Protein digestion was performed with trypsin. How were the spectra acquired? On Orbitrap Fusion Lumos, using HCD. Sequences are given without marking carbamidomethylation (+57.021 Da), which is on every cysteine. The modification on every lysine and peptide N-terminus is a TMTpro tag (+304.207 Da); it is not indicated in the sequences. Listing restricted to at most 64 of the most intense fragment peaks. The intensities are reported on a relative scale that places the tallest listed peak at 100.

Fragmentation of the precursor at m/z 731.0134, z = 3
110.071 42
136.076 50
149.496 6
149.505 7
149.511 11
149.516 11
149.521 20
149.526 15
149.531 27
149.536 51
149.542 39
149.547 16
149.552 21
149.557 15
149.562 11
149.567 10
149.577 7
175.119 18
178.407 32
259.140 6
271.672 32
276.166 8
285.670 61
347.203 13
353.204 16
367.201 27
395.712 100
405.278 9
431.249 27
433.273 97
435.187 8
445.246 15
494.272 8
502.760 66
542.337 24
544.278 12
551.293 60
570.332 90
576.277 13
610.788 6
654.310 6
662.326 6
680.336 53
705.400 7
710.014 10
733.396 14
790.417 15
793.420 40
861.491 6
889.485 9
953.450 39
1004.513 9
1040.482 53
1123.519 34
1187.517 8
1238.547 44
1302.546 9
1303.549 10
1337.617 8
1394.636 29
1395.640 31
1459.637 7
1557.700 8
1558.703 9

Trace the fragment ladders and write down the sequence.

The neutral mass of the precursor (m/z 731.0134, 3+) is 2190.018 Da.

y ladder from the C-terminus, baseline water + proton = 19.018:
y1 175.119: +156.101 = R
y2 276.166: +101.047 = T
y3 347.203: +71.037 = A
y4 494.272: +147.069 = F
y5 551.293: +57.021 = G
y6 680.336: +129.043 = E
y7 793.420: +113.084 = L/I
y8 953.450: +160.030 = C(+57.02)
y9 1040.482: +87.032 = S
y10 1187.517: +147.035 = M(+15.99)
y11 1302.546: +115.029 = D
Subtract the last y ion from the whole peptide (MH+): 888.48 = an unassigned stretch

b ladder as read from the N-terminus, with a proton (1.007) as the base:
b1 433.273: +432.266 = Q with the terminal +304.21
b2 570.332: +137.059 = H
b3 733.396: +163.064 = Y
b4 790.417: +57.021 = G
b5 889.485: +99.068 = V
b6 1004.513: +115.028 = D

The peptide QHYGVDM[Oxidation]SCLEGFATR is the match, with a theoretical mass of 2190.016 Da. The ladders do not distinguish L from I.

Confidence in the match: 0.99
What each peak is:
y1	175.119
y2	276.166
y3	347.203
y4	494.272
y5	551.293
y6	680.336
y7	793.420
y8	953.450
y9	1040.482
y10	1187.517
y11	1302.546
b1	433.273
b2	570.332
b2^2	285.670
b3	733.396
b3^2	367.201
b4	790.417
b4^2	395.712
b5	889.485
b5^2	445.246
b6	1004.513
b6^2	502.760
b7^2	576.277
y2-NH3	259.140
y6-H2O	662.326
y10-CH4SO	1123.519
y11-CH4SO	1238.547
y12-CH4SO	1337.617
y13-CH4SO	1394.636
y14-CH4SO	1557.700
b8-H2O^2	610.788
a1	405.278
a2	542.337
a3	705.400
a5	861.491
int YGVD	435.187
immonium H	110.071
immonium Y	136.076
y11 13C	1303.549
y13-CH4SO 13C	1395.640
y14-CH4SO 13C	1558.703